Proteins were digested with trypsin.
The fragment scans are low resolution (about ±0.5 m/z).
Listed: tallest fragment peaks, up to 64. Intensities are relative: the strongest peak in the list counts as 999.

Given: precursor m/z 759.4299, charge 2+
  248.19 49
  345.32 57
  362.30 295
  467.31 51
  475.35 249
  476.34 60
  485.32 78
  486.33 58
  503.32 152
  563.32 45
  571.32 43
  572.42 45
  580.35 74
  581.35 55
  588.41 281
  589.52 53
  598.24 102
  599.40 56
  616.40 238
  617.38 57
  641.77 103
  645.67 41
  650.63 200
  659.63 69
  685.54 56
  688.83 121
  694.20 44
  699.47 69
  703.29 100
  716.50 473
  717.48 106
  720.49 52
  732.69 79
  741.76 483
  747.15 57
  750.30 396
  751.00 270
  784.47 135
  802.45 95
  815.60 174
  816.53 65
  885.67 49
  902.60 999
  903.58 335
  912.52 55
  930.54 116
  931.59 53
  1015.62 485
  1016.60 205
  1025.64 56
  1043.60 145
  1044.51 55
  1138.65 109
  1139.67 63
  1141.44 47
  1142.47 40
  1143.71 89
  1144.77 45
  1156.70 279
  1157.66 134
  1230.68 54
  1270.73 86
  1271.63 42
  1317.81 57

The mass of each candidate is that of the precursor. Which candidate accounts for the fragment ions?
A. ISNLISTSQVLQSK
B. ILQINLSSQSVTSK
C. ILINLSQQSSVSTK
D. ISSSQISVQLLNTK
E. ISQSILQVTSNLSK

D, sequence ISSSQISVQLLNTK. Series b and y, matched ions: 8 for A, 1 for B, 5 for C, 21 for D and 3 for E.

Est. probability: 99%
Labelled peaks: y8 = 902.60, y9 = 1015.62, y6 = 716.50, prec-H2O²⁺ = 750.30, y8 iso1 = 903.58, y3 = 362.30, y5 = 588.41, b11 = 1156.70, y4 = 475.35, b6 = 616.40, y9 iso1 = 1016.60, y12-H2O²⁺ = 650.63, y7 = 815.60, b5 = 503.32, b10 = 1043.60, b8-H2O = 784.47, b11 iso1 = 1157.66, b9 = 930.54, b11-H2O = 1138.65, y6 iso1 = 717.48, b6-H2O = 598.24, b7 or y13²⁺ = 703.29, b8 = 802.45, y10 = 1143.71, b12 = 1270.73, b5-H2O = 485.32, y12²⁺ = 659.63, y6-NH3 = 699.47, y7 iso1 = 816.53, y4 iso1 = 476.34, b6 iso1 = 617.38, y3-NH3 = 345.32, y12 = 1317.81, b10-H2O = 1025.64, b7-H2O = 685.54, b9-H2O = 912.52, b10 iso1 = 1044.51, y11 = 1230.68, b9 iso1 = 931.59, y5 iso1 = 589.52, y2 = 248.19, y10 iso1 = 1144.77, y10²⁺ = 572.42, y5-NH3 = 571.32, b12 iso1 = 1271.63